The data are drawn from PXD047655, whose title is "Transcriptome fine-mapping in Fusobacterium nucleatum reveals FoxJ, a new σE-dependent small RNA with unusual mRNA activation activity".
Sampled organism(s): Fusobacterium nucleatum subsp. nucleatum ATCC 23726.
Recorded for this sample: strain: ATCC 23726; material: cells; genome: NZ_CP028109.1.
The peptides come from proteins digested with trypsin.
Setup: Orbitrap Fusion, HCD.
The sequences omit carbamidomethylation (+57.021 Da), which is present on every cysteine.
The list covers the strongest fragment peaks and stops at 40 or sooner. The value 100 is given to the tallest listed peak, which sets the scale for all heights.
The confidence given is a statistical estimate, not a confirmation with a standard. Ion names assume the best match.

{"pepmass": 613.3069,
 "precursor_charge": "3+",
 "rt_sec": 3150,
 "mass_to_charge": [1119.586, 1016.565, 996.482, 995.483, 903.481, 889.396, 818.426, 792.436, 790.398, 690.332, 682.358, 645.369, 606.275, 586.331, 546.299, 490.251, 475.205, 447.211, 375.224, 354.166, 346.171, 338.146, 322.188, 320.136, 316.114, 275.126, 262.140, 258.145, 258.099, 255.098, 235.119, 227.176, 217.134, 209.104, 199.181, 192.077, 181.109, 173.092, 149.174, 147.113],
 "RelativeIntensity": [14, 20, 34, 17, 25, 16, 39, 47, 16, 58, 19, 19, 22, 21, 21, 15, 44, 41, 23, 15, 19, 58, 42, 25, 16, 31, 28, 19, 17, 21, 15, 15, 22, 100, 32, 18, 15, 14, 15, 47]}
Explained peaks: {"y1": 147.113, "a2": 173.092, "y2": 262.140, "internal-AED": 316.114, "b3-H2O": 320.136, "b3": 338.146, "y3": 375.224, "a4": 447.211, "b4": 475.205, "y4": 490.251, "y12(2+)": 682.358, "y6": 690.332, "y7": 818.426, "b8-H2O": 889.396, "y10": 1119.586}
Proposed peptide: AEHHPFTSIKAEDLDK (98%)
Monoisotopic mass: 1836.9006 Da; Error: -1.0 ppm; Explained intensity: 42%; Protein: Aspartate--tRNA ligase (aspS, Q8RGJ4); Protein positions: 450-465; Organism: Fusobacterium nucleatum